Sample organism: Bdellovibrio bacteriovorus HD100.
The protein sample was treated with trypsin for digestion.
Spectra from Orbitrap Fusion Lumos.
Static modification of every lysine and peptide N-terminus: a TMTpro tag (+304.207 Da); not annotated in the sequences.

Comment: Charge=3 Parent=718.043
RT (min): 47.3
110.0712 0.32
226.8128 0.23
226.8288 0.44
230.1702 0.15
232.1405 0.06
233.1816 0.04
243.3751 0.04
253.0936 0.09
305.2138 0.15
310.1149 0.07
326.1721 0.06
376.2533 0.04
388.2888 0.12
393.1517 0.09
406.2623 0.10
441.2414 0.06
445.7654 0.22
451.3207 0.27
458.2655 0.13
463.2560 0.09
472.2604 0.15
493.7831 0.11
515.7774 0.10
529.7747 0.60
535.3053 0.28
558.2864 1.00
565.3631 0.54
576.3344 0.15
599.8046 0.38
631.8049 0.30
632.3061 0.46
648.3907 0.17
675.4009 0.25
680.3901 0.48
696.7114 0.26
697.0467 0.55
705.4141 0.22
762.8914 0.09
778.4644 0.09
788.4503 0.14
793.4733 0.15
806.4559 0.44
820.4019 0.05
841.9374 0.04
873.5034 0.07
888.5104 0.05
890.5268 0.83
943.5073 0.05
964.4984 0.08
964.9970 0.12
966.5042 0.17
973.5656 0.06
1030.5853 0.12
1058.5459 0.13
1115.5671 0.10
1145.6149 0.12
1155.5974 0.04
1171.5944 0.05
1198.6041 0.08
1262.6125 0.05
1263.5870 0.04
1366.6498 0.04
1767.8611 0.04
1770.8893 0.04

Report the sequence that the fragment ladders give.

Neutral precursor mass: 2151.107 Da, from m/z 718.043 at charge 3+.

From a start of water plus a proton (19.018), the y ions read from the C-terminal end:
y1 451.3207: +432.3029 = K(+304.21)
y2 565.3631: +114.0424 = N
y3 680.3901: +115.0270 = D
y4 793.4733: +113.0832 = L/I
y5 890.5268: +97.0535 = P
Going from the last y ion to the whole peptide (MH+): 1261.59 = an unresolved gap

b series read N-terminus first; origin at a proton (1.007):
b1 406.2623: +405.2550 = T with the terminal +304.21
b2 535.3053: +129.0430 = E
b3 648.3907: +113.0854 = L/I
b4 705.4141: +57.0234 = G
b5 806.4559: +101.0418 = T
b7 1058.5459: +252.0900 = a gap that fits D + H (order open)
b8 1115.5671: +57.0212 = G
b9 1262.6125: +147.0454 = M(+15.99)

So far the sequence reads TELGT<gap 252.0900>GM[+15.9949]PLDNK, with masses in place of the unread parts. L stands for leucine or isoleucine, which have the same mass.

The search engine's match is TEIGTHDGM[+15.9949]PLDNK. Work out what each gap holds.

252.0900: HD, 252.086 by calculation
Calculated mass 2151.113 Da; observed 2151.107 Da.

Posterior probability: 99%
Peak annotations: y1 451.3207, y2 565.3631, y3 680.3901, y4 793.4733, y5 890.5268, y5++ 445.7654, b1 406.2623, b2 535.3053, b3 648.3907, b4 705.4141, b5 806.4559, b6++ 472.2604, b7 1058.5459, b7++ 529.7747, b8 1115.5671, b8++ 558.2864, b9 1262.6125, b9++ 631.8049, y5-NH3 873.5034, y6-CH4SO 973.5656, y7-CH4SO 1030.5853, y8-CH4SO 1145.6149, b5-H2O 788.4503, b6-H2O++ 463.2560, b9-CH4SO 1198.6041, a5 778.4644, p-CH4SO+++ 696.7114, internal-HD 253.0936, internal-HDG 310.1149, internal-PLD 326.1721, H immonium 110.0712, cleaved tag 305.2138, b9++ 13C 632.3061, p-CH4SO+++ 13C 697.0467